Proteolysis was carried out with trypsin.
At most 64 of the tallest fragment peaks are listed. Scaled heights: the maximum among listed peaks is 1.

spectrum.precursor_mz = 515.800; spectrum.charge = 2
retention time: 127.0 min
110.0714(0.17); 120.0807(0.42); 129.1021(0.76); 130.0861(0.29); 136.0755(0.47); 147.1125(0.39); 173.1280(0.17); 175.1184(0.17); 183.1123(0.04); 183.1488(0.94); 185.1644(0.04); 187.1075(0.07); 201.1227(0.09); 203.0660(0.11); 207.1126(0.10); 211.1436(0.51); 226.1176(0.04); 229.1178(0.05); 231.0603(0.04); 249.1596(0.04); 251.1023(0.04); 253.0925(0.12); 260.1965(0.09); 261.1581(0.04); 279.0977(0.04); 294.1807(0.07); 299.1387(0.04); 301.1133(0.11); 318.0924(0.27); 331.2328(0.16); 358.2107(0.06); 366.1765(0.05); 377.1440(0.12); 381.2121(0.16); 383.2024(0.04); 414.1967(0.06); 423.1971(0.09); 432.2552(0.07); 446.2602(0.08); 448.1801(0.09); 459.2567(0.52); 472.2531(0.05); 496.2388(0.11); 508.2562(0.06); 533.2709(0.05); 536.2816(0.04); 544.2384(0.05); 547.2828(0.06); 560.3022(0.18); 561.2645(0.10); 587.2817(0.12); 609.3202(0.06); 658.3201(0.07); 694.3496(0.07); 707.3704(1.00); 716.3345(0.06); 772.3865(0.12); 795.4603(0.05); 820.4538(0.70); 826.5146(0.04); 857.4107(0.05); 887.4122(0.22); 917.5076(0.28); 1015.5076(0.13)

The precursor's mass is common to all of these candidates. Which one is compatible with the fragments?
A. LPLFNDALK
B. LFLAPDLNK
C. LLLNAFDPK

Answer: A, LPLFNDALK.

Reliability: 99%
Fragment assignments: 120.0807 -> Imm-F, 129.1021 -> y1-18, 130.0861 -> y1-17, 147.1125 -> y1, 183.1488 -> a2, 211.1436 -> b2, 260.1965 -> y2, 261.1581 -> int. LF, 301.1133 -> int. NDA, 331.2328 -> y3, 358.2107 -> int. PLF, 377.1440 -> int. FND, 414.1967 -> int. NDAL, 446.2602 -> y4, 448.1801 -> int. FNDA, 459.2567 -> y8^2, 472.2531 -> int. PLFN, 560.3022 -> y5, 587.2817 -> int. PLFND, 658.3201 -> int. PLFNDA, 707.3704 -> y6, 820.4538 -> y7, 917.5076 -> y8